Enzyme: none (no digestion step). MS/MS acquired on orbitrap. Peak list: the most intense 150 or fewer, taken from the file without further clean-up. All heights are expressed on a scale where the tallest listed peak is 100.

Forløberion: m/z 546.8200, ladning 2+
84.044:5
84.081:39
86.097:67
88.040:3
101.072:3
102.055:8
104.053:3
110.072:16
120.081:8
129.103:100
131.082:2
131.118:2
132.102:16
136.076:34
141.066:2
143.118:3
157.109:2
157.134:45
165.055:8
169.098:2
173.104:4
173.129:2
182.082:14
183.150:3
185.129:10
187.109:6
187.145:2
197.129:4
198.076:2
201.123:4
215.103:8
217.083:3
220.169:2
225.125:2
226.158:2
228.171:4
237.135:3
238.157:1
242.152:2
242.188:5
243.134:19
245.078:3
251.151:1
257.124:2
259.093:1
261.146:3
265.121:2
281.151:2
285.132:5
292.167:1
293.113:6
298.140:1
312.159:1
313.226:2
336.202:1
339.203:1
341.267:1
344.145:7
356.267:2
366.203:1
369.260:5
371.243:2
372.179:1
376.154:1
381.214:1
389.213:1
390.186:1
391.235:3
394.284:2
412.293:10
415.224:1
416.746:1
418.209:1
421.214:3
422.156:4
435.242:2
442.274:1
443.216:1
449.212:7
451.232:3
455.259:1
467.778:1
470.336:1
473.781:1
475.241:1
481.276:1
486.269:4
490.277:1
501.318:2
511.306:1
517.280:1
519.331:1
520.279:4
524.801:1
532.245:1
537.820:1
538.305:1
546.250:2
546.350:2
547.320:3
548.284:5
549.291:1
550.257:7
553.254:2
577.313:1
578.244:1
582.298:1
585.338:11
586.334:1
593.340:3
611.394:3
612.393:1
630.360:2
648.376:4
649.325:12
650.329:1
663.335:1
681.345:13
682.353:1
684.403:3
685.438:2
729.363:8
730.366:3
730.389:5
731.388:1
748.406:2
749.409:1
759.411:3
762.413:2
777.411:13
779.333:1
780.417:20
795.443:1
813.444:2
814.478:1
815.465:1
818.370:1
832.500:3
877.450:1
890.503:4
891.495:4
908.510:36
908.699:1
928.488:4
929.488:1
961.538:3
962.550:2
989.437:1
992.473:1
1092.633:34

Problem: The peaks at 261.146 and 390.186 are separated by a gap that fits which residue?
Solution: The gap amounts to 129.040; the matching residue is glutamate (E) at residue mass 129.043.

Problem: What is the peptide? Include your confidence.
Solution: ALKVKYEEL (prob. 99%)

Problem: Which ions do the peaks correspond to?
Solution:
84.04: imm. E-H2O
84.08: imm. K-NH3
86.10: imm. L/I
102.06: imm. E
132.10: y1
136.08: imm. Y
157.13: a2
185.13: b2
243.13: y2-H2O
261.15: y2
313.23: b3
356.27: internal KVK
372.18: y3-H2O
390.19: y3
391.24: internal VKY
394.28: b4-H2O
412.29: b4
416.75: b7(2+)
422.16: internal YEE
481.28: b8(2+)
511.31: y8(2+)
519.33: internal KVKY
520.28: internal VKYE
537.82: p-H2O(2+)
538.31: p-NH3(2+)
550.26: internal KYEE
553.25: y4
663.34: y5-H2O
681.35: y5
682.35: y5 iso1
685.44: b6-H2O
762.41: y6-H2O
780.42: y6
814.48: b7-H2O
815.47: b7-NH3
832.50: b7
890.50: y7-H2O
891.50: y7-NH3
908.51: y7
961.54: b8
1092.63: p